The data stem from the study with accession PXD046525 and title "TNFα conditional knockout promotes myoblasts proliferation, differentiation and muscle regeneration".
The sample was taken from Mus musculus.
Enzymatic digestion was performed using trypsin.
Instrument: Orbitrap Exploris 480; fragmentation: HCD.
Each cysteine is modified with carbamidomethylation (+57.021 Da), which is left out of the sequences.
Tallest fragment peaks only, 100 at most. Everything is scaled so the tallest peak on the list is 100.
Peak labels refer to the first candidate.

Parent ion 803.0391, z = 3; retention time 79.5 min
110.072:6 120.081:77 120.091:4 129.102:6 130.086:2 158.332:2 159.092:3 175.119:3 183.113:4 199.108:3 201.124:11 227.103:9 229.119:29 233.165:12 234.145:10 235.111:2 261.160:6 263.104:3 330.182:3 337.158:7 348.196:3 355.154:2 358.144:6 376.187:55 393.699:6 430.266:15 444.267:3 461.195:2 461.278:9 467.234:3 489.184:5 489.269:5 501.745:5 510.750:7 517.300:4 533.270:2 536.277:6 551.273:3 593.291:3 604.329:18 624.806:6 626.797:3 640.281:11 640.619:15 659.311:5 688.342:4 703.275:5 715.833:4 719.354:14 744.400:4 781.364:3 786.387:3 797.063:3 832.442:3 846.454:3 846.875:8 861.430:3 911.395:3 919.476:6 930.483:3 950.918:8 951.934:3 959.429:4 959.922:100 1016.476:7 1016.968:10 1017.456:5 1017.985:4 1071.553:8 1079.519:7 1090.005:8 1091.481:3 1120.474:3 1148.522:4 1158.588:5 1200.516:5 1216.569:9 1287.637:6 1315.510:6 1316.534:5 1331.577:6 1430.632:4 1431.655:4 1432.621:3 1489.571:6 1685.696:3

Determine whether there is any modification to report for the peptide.
Yes, it bears deamidation on N15.

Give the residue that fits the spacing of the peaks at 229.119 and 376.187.
The residue matching the gap of 147.068 is phenylalanine (F), residue mass 147.068.

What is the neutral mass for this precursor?
Using (m/z − 1.00728) × 3, the mass is 2406.095 Da.

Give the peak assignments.
y2 +SK = 234.145, y4 +PV = 430.266, y5 +S = 517.300, y6 +S = 604.329, y7 +N[Deamidated] = 719.354, y8 +L = 832.442, y9 +S = 919.476, y10 +C = 1079.519, y11 +H = 1216.569, y12 +D = 1331.577, y13 +V = 1430.632, y13(2+) = 715.833, y14(2+) +M = 781.364, y15(2+) +M = 846.875, y16(2+) +E = 911.395, y17(2+) +P = 959.922, y18(2+) +L = 1016.476, y19(2+) +F = 1090.005, b2 +LD = 229.119, b3 +F = 376.187, b4 +L = 489.269, y1-18 = 129.102, y1-17 = 130.086, y17-18(2+) = 950.918, b8-18 = 959.429, a2 = 201.124, a3 = 348.196, a4 = 461.278, int(PE-28) = 199.108, int(PE) = 227.103, int(FL-28) = 233.165, int(FL) = 261.160, int(DF) = 263.104, int(PEM) = 358.144, int(PEMM) = 489.184, int(PEMMVD) = 703.275, imm(H) = 110.072, imm(F) = 120.081

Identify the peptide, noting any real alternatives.
LDFLPEMMVDHCSLN[Deamidated]SSPVSK (confidence 0.99)

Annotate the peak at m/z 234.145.
Peak at m/z 234.145, assigned y2: the last 2 residues (SK), charge 1+.